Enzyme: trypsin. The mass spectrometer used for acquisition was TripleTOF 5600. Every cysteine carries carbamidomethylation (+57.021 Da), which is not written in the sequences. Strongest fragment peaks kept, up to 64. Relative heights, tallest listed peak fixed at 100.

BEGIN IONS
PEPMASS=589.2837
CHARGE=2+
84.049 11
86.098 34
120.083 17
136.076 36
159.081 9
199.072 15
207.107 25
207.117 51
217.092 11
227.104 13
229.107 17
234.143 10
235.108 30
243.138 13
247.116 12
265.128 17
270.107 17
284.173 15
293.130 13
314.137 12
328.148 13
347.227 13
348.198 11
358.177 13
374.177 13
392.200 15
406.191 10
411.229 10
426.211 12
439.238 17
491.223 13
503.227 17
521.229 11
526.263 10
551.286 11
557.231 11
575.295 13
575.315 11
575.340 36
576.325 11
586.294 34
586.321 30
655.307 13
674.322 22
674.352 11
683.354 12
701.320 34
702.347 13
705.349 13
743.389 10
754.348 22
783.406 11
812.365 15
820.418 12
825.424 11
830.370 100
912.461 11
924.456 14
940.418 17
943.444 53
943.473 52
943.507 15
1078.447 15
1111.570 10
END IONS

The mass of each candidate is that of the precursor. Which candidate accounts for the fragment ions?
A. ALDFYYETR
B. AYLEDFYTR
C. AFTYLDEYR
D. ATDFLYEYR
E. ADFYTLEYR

AYLEDFYTR, candidate B.

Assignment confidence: secure
Fragment assignments:
86.098  L/I immonium
120.083  F immonium
136.076  Y immonium
207.117  a2
235.108  b2
348.198  b3
439.238  y3
586.294  y4
701.320  y5
812.365  y6-H2O
830.370  y6
943.444  y7